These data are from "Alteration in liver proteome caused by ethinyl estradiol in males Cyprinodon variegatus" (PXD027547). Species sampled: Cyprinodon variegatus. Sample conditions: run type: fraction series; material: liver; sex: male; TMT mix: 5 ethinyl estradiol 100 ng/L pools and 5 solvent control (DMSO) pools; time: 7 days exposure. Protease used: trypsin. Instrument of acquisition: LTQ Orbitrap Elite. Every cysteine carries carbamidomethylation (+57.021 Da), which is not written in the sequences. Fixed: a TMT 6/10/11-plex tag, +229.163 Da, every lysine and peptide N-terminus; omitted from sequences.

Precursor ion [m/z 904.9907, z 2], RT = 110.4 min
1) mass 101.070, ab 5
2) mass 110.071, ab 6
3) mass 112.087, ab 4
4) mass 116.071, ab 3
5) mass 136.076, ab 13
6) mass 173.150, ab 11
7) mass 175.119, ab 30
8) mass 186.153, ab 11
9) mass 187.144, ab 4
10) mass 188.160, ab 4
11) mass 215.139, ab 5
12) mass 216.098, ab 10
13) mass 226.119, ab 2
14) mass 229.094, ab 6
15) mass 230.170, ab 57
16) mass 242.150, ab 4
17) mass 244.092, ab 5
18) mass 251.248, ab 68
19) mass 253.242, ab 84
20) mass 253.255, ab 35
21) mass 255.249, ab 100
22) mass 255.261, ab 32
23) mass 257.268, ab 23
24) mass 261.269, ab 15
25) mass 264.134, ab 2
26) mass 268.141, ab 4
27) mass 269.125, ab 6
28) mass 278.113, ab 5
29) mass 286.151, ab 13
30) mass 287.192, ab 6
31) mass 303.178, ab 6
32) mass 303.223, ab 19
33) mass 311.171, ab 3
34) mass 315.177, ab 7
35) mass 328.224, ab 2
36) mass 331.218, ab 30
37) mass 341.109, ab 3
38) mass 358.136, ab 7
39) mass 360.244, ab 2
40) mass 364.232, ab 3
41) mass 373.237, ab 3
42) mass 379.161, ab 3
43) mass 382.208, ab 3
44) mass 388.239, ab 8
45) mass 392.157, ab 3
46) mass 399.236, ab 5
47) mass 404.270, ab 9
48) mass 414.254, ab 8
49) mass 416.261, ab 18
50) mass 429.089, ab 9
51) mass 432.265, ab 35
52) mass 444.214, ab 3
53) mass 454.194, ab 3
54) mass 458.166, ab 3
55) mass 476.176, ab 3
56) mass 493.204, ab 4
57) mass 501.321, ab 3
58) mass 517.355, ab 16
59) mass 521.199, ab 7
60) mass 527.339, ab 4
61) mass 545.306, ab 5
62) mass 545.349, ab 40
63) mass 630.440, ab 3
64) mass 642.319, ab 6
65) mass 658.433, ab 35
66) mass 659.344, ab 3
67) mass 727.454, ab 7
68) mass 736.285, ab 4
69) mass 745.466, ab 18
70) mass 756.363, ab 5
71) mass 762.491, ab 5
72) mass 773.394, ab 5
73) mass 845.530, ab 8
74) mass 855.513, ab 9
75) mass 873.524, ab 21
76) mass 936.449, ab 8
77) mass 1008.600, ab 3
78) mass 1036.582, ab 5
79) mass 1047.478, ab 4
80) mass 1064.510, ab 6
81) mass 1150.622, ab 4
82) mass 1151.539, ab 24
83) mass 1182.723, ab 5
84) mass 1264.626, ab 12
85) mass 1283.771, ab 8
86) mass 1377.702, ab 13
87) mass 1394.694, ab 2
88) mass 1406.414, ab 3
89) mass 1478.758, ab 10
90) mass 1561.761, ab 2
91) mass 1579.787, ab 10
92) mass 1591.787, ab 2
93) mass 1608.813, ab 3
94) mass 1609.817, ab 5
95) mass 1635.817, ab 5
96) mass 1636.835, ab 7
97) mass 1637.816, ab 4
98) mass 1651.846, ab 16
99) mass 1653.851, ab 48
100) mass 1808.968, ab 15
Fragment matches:
y1 +R: 175.119
y2 +Q: 303.178
y3 +L: 416.261
y4 +E: 545.306
y5 +N: 659.344
y6 +N: 773.394
y7 +Y: 936.449
y8 +Q: 1064.510
y9 +S: 1151.539
y10 +L: 1264.626
y11 +L: 1377.702
y12 +T: 1478.758
b1 +T: 331.218
b2 +T: 432.265
b3 +L: 545.349
b4 +L: 658.433
b5 +S: 745.466
b6 +Q: 873.524
b7 +Y: 1036.582
b8 +N: 1150.622
y2-NH3: 286.151
y3-NH3: 399.236
y5-NH3: 642.319
y6-NH3: 756.363
y8-NH3: 1047.478
b2-H2O: 414.254
b3-H2O: 527.339
b5-H2O: 727.454
b6-H2O: 855.513
a1: 303.223
a2: 404.270
a3: 517.355
a4: 630.440
a6: 845.530
precursor: 1808.968
internal-TLL: 328.224
internal-NNE: 358.136
internal-SQY: 379.161
internal-YNN: 392.157
internal-SQYN: 493.204
internal-YNNE: 521.199
immonium Q: 101.070
immonium R-NH3: 112.087
immonium Y: 136.076
whole tag: 230.170
ID: TTLLSQYNNELQR
Reliability: 0.99
Runners-up: -
Calculated monoisotopic mass: 1807.9631 Da | Precursor error: +2.1 ppm | Intensity explained: 47% | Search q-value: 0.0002 | Protein match: Complement C3-like (A0A3Q2EAS2) | Species: Cyprinodon variegatus | Measured neutral mass: 1807.967 Da | Order not shown by the fragments: none